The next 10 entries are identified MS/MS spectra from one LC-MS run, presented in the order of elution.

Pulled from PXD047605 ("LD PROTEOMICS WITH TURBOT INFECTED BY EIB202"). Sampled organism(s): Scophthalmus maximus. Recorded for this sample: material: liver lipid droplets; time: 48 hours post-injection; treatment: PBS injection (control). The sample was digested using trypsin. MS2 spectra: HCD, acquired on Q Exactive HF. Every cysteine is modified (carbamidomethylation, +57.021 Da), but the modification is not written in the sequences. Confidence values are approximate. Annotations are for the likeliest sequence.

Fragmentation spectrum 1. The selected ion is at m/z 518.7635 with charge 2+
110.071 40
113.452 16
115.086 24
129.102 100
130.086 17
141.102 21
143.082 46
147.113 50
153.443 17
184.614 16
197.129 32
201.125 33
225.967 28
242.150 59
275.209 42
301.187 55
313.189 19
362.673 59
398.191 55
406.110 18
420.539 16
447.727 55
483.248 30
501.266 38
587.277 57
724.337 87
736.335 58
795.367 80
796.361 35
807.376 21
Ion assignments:
ion	m/z
y1 +K	147.11
y3 +PG	301.19
y6 +GDN	587.28
y7 +H	724.34
y7²⁺	362.67
y8 +A	795.37
y8²⁺	398.19
y9²⁺ +V	447.73
y10²⁺ +A	483.25
b2 +AA	143.08
b3 +V	242.15
b4 +A	313.19
b8	736.34
y1-H2O	129.10
y1-NH3	130.09
a2	115.09
H immonium	110.07
Ranked matches: {"AAVAHGDNPGK": "near certain, 99%"}
PTMs: none
Formula: C43H69N15O15
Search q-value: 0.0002
Observed mass: 1035.512 Da

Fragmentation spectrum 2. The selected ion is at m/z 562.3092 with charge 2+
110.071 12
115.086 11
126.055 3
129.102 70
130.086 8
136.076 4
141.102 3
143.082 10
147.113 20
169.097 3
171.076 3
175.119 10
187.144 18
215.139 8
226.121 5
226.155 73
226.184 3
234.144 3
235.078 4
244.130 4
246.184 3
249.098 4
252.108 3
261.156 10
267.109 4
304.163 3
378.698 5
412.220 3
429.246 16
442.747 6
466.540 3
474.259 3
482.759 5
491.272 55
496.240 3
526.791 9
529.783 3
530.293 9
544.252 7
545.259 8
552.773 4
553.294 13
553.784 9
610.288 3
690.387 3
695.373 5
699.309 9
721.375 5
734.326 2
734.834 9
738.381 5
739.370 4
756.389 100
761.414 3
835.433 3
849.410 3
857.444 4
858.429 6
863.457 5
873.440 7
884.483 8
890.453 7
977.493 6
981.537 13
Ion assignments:
ion	m/z
y1 +K	147.11
y2 +N	261.16
y4 +PA	429.25
y5 +T	530.29
y7 +PE	756.39
y7²⁺	378.70
y8 +K	884.48
y8²⁺	442.75
y9 +P	981.54
y9²⁺	491.27
y10²⁺ +A	526.79
b2 +AA	143.08
b7	695.37
b9 +PA	863.46
y1-H2O	129.10
y1-NH3	130.09
y2-NH3	244.13
y4-NH3	412.22
y7-H2O	738.38
y9-NH3²⁺	482.76
a2	115.09
internal-AP-CO	141.10
internal-AP	169.10
internal-PK	226.16
internal-PETPA	496.24
internal-PETPAN	610.29
Ranked matches: {"AAPKPETPANK": "near certain, 99%"}
PTMs: none
Formula: C49H82N14O16
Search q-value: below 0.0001
Observed mass: 1122.604 Da

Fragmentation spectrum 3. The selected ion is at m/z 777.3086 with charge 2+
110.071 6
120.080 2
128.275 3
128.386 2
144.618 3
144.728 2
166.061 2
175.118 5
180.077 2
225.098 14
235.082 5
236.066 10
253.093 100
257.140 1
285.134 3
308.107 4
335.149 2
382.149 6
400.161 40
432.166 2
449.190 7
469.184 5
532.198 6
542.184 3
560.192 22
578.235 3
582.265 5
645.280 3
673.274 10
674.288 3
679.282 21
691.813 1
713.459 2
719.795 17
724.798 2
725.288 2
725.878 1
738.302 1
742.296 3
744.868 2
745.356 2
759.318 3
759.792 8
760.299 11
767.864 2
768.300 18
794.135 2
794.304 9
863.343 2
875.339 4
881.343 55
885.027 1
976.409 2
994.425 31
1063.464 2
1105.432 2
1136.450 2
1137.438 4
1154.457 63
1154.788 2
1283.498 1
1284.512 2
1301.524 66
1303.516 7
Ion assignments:
ion	m/z
y1 +R	175.12
y2 +C	335.15
y3 +N	449.19
y4 +E	578.24
y5 +T	679.28
y6 +D	794.30
y7 +S	881.34
y8 +I	994.43
y9 +C	1154.46
y10 +F	1301.52
y11²⁺ +H	719.80
b2 +DH	253.09
b3 +F	400.16
b4 +C	560.19
b5 +I	673.27
b7 +SD	875.34
b9 +TE	1105.43
y3-NH3	432.17
y8-H2O	976.41
y9-H2O	1136.45
y9-NH3	1137.44
b2-H2O	235.08
b3-H2O	382.15
b4-H2O	542.18
b6-H2O	742.30
a2	225.10
a4	532.20
a5	645.28
p-H2O²⁺	768.30
internal-HF-CO	257.14
internal-HF	285.13
internal-FC	308.11
H immonium	110.07
F immonium	120.08
Ranked matches: {"DHFCISDTENCR": "near certain, 99%"}
PTMs: only the fixed ones
Formula: C61H92N20O24S2
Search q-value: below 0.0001
Observed mass: 1552.603 Da

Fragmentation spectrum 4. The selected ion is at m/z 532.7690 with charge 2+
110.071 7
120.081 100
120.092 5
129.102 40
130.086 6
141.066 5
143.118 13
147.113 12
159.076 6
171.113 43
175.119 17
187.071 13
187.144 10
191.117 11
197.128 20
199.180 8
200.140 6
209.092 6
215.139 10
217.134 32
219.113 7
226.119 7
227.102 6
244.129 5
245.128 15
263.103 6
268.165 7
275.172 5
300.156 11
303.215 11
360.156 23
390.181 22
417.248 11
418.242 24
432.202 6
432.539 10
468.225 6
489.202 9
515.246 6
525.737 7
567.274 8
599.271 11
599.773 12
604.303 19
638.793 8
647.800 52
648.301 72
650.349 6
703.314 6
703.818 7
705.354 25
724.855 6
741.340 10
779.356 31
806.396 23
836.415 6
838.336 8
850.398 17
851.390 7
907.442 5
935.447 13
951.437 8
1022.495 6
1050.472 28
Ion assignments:
ion	m/z
y1 +K	147.11
y7	779.36
y7²⁺	390.18
y8 +A	850.40
y9 +T	951.44
b2 +LT	215.14
y1-H2O	129.10
y1-NH3	130.09
b2-H2O	197.13
b3-H2O	268.17
a2	187.14
F immonium	120.08
Ranked matches: {"LTAPEDGFSK": "very likely, 90%"}
PTMs: none
Formula: C47H73N11O17
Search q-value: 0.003
Observed mass: 1063.523 Da
Probable co-eluting peptide: LGEPFDETTADDRK, 3+, precursor 531.92. Ions: b2 171.11, b3 300.16, y2 303.22, y3 418.24, y5 604.30, y6 705.35, y7 806.40, y8 935.45, y9 1050.47

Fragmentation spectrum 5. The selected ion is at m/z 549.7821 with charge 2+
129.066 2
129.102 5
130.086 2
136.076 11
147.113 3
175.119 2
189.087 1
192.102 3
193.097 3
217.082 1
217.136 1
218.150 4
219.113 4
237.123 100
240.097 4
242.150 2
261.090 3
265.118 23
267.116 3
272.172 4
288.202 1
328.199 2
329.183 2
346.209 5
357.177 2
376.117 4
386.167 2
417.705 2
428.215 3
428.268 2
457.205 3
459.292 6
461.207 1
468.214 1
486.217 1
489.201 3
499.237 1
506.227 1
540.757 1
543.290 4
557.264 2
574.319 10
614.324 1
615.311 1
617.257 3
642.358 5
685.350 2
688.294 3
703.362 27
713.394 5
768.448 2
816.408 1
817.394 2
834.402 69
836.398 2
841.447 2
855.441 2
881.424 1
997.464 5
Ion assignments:
ion	m/z
y1 +R	175.12
y2 +P	272.17
y5 +DGV	543.29
y6 +V	642.36
y7 +A	713.39
y8 +Q	841.45
b3 +[Acetyl]-SQQ	386.17
b4 +A	457.21
b2-H2O	240.10
Ranked matches: {"[Acetyl]-SQQAVDGVPR": "very likely, 90%"}
PTMs: acetylation on the N-terminus
Formula: C45H75N15O17
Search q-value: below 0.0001
Observed mass: 1097.550 Da

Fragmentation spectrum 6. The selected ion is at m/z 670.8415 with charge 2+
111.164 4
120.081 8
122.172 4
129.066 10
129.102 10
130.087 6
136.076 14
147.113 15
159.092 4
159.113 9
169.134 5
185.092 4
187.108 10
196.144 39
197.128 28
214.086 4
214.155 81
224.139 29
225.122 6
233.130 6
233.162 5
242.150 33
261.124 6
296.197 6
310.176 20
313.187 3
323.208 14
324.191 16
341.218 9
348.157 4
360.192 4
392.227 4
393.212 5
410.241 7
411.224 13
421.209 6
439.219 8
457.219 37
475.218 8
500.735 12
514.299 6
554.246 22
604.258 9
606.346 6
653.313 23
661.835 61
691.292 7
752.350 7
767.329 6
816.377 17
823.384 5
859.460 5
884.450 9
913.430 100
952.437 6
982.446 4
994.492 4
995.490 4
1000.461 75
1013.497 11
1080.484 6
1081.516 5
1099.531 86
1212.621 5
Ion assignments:
ion	m/z
y1 +K	147.11
y2 +Y	310.18
y3 +E	439.22
y4 +D	554.25
y5 +V	653.31
y6 +Y	816.38
y7 +P	913.43
y7²⁺	457.22
y8 +S	1000.46
y8²⁺	500.74
y9 +V	1099.53
y10 +I	1212.62
b2 +QI	242.15
b3 +V	341.22
y1-H2O	129.10
y1-NH3	130.09
y3-H2O	421.21
y8-H2O	982.45
y9-H2O	1081.52
b2-H2O	224.14
b2-NH3	225.12
b3-H2O	323.21
b3-NH3	324.19
b4-H2O	410.24
b4-NH3	411.22
b8-H2O	884.45
b9-H2O	1013.50
a2	214.16
p-H2O²⁺	661.84
internal-VS-CO	159.11
internal-SP	185.09
internal-VS	187.11
internal-PY-CO	233.13
internal-PY	261.12
internal-SPY	348.16
internal-PYV	360.19
internal-PYVD	475.22
internal-PYVDE	604.26
internal-PYVDEY	767.33
Y immonium	136.08
Ranked matches: {"QIVSPYVDEYK": "near certain, 99%"}
PTMs: none
Formula: C62H93N13O20
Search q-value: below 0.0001
Observed mass: 1339.668 Da

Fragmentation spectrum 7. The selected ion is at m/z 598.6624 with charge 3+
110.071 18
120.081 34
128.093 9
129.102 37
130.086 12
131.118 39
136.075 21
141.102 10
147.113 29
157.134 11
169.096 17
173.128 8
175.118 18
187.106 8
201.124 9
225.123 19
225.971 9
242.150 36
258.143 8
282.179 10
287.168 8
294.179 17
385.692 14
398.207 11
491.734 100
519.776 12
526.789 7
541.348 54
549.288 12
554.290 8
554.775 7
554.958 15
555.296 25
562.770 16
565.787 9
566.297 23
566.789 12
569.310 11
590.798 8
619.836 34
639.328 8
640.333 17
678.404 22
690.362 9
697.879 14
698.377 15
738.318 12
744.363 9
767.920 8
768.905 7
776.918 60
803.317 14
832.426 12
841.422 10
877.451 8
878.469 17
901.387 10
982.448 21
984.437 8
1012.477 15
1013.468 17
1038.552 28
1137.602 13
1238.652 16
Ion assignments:
ion	m/z
y1 +R	175.12
y5	541.35
y6 +H	678.40
y9 +CSL	1038.55
y9²⁺	519.78
y10 +V	1137.60
y10²⁺	569.31
y11 +T	1238.65
y11²⁺	619.84
y13²⁺ +GV	697.88
y15²⁺ +GT	776.92
b2 +LQ	242.15
y15-H2O²⁺	767.92
y16-NH3²⁺	832.43
b2-NH3	225.12
b7-NH3	640.33
internal-TGV	258.14
H immonium	110.07
y13²⁺ isotope	698.38
Ranked matches: {"LQGTGVTVCSLHPGVIR": "near certain, 99%"}
PTMs: only the fixed ones
Formula: C77H132N24O23S
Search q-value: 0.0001
Observed mass: 1792.965 Da

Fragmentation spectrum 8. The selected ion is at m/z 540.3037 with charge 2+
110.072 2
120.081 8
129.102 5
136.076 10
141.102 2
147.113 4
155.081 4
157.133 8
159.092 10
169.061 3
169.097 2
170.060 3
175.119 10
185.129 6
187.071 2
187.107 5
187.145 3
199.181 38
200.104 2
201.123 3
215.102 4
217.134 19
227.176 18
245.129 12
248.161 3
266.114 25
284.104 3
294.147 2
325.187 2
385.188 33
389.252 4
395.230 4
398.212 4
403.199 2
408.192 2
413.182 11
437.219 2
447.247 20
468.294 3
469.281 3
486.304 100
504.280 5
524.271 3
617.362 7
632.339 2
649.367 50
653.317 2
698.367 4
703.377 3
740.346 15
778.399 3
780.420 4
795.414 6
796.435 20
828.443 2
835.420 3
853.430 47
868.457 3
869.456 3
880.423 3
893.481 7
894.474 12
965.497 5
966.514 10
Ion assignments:
ion	m/z
y1 +K	147.11
y2 +T	248.16
y3 +F	395.23
y4 +E	524.27
y5 +E	653.32
y6 +S	740.35
y7 +L	853.43
y8 +I	966.51
b2 +II	227.18
y1-H2O	129.10
y7-H2O	835.42
a2	199.18
F immonium	120.08
Ranked matches: {"IILSEEFTK": "near certain, 99%"}
PTMs: none
Formula: C50H82N10O16
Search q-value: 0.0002
Observed mass: 1078.593 Da
Probable co-eluting peptide: LANYLETVR, 2+, precursor 539.80. Ions: y1 175.12, b2 185.13, y4 504.28, y5 617.36, y6 780.42, y7 894.47

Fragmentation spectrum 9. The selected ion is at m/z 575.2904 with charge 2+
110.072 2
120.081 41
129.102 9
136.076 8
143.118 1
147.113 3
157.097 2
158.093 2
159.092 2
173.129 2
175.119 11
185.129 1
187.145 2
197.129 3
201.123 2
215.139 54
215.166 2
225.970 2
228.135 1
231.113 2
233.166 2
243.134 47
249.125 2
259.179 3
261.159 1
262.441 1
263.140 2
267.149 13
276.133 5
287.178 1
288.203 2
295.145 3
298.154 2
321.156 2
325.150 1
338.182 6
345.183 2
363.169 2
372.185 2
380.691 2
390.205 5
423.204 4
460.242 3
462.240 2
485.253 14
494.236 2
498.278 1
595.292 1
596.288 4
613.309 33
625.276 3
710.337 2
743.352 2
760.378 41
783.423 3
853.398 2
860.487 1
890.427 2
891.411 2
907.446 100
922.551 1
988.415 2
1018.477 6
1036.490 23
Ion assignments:
ion	m/z
y1 +R	175.12
y2 +Y	338.18
y3 +F	485.25
y4 +Q	613.31
y5 +F	760.38
y5²⁺	380.69
y6 +F	907.45
y7 +E	1036.49
b2 +LE	243.13
b3 +F	390.21
y1-NH3	158.09
y2-NH3	321.16
y4-NH3	596.29
y5-NH3	743.35
y6-NH3	890.43
y7-H2O	1018.48
a2	215.14
internal-FF-CO	267.15
internal-FQ	276.13
internal-FF	295.15
internal-FFQ	423.20
F immonium	120.08
Y immonium	136.08
Ranked matches: {"LEFFQFYR": "near certain, 99%"}
PTMs: none
Formula: C58H76N12O13
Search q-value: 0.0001
Observed mass: 1148.566 Da

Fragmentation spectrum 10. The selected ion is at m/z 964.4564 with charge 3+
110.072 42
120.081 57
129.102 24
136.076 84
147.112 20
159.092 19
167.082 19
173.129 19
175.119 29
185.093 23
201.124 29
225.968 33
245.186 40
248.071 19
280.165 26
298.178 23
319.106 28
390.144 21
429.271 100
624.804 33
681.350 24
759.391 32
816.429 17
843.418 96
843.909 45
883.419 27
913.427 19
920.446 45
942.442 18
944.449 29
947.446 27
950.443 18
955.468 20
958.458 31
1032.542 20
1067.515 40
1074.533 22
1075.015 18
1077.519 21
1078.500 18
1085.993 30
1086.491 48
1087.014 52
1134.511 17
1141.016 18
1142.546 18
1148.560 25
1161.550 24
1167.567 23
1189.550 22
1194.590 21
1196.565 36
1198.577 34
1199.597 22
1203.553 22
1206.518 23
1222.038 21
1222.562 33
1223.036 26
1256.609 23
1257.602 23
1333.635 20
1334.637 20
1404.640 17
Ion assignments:
ion	m/z
y1 +R	175.12
y7	920.45
y8 +F	1067.52
y9 +E	1196.57
y10 +H	1333.64
y11 +A	1404.64
y14²⁺ +PAL	843.42
y16²⁺ +SD	944.45
y18²⁺ +FL	1074.53
y20²⁺ +TF	1198.58
y22³⁺ +HD	883.42
b10	1206.52
p-H2O³⁺	958.46
H immonium	110.07
F immonium	120.08
Y immonium	136.08
y10 isotope	1334.64
Ranked matches: {"DQHDTFFLSDPALAHEFPQDYLER": "very likely, 90%"}
PTMs: none
Formula: C131H183N33O42
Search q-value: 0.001
Observed mass: 2890.347 Da